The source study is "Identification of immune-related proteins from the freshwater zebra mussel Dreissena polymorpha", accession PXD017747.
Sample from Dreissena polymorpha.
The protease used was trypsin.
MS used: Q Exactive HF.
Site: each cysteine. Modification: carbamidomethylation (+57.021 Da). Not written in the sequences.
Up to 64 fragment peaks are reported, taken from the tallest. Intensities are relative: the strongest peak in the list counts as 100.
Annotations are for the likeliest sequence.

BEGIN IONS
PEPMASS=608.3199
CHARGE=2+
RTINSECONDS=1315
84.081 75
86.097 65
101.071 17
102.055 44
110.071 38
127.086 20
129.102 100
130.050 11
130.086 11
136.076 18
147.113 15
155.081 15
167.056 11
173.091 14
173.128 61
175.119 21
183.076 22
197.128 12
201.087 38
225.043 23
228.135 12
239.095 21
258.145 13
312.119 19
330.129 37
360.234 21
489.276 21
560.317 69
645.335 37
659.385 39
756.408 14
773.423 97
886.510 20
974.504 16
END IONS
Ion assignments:
ion	m/z
y1	147.113
y3	360.234
y4	489.276
y5	560.317
y6	659.385
y7	773.423
y8	886.510
b2	201.087
b3	330.129
y1-H2O	129.102
y1-NH3	130.086
y7-NH3	756.408
b2-H2O	183.076
b3-H2O	312.119
a1	102.055
a2	173.091
int IN	228.135
imm. K-NH3	84.081
imm. L/I	86.097
Best match: EAEINVAEGRK (very high)
Chemical formula: C50H86N16O19 | Mass error: -0.2 ppm | Share of listed intensity explained: 69% | Bond coverage: 8 of 10 | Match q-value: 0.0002 | Protein: Band 7 domain-containing protein (DPMN_116482, A0A9D4KNN3) | Taxon: Dreissena polymorpha | Measured neutral mass: 1214.625 Da